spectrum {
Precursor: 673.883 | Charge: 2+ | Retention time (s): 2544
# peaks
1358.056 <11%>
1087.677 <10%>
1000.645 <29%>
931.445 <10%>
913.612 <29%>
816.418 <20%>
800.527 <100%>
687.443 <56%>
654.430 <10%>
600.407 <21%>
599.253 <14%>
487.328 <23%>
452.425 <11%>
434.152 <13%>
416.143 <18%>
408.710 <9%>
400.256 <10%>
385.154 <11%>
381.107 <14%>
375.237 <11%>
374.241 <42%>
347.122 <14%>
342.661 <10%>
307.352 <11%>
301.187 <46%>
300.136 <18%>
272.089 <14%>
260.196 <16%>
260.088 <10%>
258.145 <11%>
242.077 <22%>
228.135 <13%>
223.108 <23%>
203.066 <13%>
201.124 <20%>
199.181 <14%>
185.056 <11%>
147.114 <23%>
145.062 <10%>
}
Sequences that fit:
1) GSDSSILSLLNLK - 99%
Mods: none
Elemental formula: C58H103N15O21
Intensity explained: 64%
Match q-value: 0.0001
Precursor neutral mass: 1345.751 Da
Order taken from the database: G1-S2
Assignments: {"y1": 147.114, "y2": 260.196, "y3": 374.241, "y4": 487.328, "y5": 600.407, "y6": 687.443, "y7": 800.527, "y8": 913.612, "y9": 1000.645, "y10": 1087.677, "b2": 145.062, "b3": 260.088, "b4": 347.122, "b5": 434.152, "b3-H2O": 242.077, "b5-H2O": 416.143, "int(SD-H2O)": 185.056, "int(SI)": 201.124, "int(SD)": 203.066, "int(LN)": 228.135}

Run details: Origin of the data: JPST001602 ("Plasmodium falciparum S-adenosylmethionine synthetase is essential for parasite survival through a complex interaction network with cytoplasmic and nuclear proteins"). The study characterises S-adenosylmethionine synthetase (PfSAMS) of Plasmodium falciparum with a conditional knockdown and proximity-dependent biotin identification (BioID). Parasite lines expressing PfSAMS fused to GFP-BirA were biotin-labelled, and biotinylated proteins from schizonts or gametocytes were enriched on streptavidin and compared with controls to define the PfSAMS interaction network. Conditions of this sample: organism: Plasmodium falciparum; strain: NF54; extract: streptavidin pull-down of biotinylated proteins; method: nanoLC-MS/MS Orbitrap Exploris 480 DDA positive mode. The sample was digested using trypsin. Fragmentation by HCD.